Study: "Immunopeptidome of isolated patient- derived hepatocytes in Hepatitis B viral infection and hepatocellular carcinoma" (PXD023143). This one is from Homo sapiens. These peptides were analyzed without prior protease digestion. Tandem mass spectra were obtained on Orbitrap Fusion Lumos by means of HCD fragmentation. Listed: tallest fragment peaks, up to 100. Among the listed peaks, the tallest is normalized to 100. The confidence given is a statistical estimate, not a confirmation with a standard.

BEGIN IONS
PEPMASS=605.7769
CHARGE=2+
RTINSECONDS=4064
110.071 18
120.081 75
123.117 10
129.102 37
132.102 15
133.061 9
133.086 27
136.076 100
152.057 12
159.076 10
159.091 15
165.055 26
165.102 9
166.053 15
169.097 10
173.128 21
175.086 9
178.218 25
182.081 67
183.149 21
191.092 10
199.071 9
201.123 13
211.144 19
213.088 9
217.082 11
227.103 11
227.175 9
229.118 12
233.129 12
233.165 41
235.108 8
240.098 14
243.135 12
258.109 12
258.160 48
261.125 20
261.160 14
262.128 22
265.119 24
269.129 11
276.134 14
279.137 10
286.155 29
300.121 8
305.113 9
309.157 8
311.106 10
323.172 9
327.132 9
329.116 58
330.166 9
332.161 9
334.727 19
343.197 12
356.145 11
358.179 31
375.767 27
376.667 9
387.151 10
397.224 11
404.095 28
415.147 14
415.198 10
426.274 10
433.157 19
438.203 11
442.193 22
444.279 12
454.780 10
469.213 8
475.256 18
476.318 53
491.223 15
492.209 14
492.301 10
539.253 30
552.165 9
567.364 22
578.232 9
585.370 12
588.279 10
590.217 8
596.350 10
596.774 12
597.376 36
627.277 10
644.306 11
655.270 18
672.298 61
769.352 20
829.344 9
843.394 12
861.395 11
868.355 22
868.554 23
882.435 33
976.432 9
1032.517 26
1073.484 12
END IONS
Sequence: WVEQEPLM[Oxidation]Y (confidence 99%)
Theoretical neutral mass: 1209.5376 Da; Matched intensity: 33%; Protein: C-type mannose receptor 2 (MRC2, Q9UBG0); Residues: 1047-1055; Species: Homo sapiens; Observed mass: 1209.539 Da
Annotation: {"immonium Y": 136.076, "immonium W": 159.091, "y1": 182.081, "a2": 258.160, "y2-CH4SO": 265.119, "b2": 286.155, "y2-H2O": 311.106, "y2": 329.116, "internal-PLM[Oxidation]": 358.179, "internal-EQE": 387.151, "b3": 415.198, "y4-CH4SO": 475.256, "y4": 539.253, "precursor-H2O²⁺": 596.774, "a5": 644.306, "b5-NH3": 655.270, "b5": 672.298, "b6": 769.352, "y7-CH4SO": 861.395, "b7": 882.435}